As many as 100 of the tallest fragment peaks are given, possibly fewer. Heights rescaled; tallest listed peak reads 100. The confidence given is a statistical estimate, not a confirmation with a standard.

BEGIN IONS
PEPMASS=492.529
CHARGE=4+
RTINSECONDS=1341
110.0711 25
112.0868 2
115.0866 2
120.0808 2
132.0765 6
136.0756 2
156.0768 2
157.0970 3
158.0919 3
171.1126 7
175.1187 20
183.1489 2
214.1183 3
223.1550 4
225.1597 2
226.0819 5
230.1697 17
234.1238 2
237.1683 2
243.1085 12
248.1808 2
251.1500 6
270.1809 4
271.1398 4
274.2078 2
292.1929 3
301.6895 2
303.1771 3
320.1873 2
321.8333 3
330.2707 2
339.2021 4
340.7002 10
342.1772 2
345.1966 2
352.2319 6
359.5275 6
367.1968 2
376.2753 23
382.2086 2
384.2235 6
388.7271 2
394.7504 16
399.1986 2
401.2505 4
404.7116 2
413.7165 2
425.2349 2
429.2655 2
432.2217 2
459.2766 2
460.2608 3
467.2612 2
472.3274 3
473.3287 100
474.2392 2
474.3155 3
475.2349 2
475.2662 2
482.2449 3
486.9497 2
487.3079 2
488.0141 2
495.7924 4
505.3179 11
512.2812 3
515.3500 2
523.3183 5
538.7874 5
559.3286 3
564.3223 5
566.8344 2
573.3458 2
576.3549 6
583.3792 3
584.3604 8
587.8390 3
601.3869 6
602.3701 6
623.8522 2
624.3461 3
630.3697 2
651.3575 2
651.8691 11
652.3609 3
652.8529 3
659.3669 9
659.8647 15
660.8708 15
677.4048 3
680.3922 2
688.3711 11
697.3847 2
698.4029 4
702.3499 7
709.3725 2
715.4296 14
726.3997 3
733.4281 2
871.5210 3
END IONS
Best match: LHESHK(+229.16)DLTTAEK(+229.16)
Confidence in the match: almost certain, 99%
Alternatives: none
Share of listed intensity explained: 20%
Bonds covered: 6 of 12
Precursor neutral mass: 1966.087 Da
Order taken from the database: L1-H2, E3-D7, L8-T9
Peak labels: 110.07 (imm H), 223.16 (a2), 230.17 (cleaved tag), 251.15 (b2), 339.20 (y4(2+)), 359.53 (b7(3+)), 376.28 (y1), 487.31 (y2-18), 505.32 (y2), 538.79 (b7(2+)), 559.33 (y3-17), 576.35 (y3), 677.40 (y4)

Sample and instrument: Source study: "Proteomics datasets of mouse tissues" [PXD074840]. The sample analysed here came from Mus musculus. Sample conditions: strain: C57BL/6N; sex: male and female mixed in TMT set. Protease used: trypsin. Which instrument and fragmentation? Orbitrap Exploris 240 and HCD.